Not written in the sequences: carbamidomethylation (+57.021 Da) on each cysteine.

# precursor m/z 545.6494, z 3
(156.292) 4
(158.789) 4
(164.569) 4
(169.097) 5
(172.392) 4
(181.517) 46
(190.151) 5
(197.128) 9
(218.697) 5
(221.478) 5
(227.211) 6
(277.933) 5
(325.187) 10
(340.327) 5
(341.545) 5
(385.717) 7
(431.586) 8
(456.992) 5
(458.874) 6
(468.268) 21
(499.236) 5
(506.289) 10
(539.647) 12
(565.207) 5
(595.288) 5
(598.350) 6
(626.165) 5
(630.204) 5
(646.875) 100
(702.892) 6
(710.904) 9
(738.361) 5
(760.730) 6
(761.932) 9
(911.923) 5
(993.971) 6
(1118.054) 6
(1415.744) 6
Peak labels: y7++ (385.717); y9++ (506.289); y11++ (598.350); y12++ (646.875); y12+++ (431.586); y13++ (710.904); b2-H2O (197.128); b3-H2O (325.187); precursor-H2O+++ (539.647); internal PA (169.097)
Sequences that fit: {"LTQPALLQPSPGTRR": 0.90}
Theoretical neutral mass: 1633.9264 Da; Precursor mass error: -0.0 ppm; Bonds covered: 5 of 14; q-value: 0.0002; Species: Chlamydomonas reinhardtii; Measured neutral mass: 1633.926 Da; Order taken from the database: L1-T2, A5-L6, L7-Q8, P9-R15

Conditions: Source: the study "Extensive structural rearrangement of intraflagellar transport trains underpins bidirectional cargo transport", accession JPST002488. Taxonomy: Chlamydomonas reinhardtii. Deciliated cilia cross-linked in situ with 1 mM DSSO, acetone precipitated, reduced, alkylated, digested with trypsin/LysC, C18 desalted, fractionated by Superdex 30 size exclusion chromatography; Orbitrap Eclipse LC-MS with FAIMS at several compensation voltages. The sample: strain: CC-4422 (dhc1b-3, mt+); genotype: dhc1b-3 temperature-sensitive dynein-2 heavy chain mutant; material: cilia; treatment: 34 °C for 10 hours, in situ DSSO cross-linking; medium: Tris-acetate-phosphate (TAP); extract: DSSO cross-linked peptides, size exclusion chromatography fraction; fraction: SEC C4. Proteolysis was carried out with trypsin. Measurements were performed with Orbitrap Eclipse as the instrument.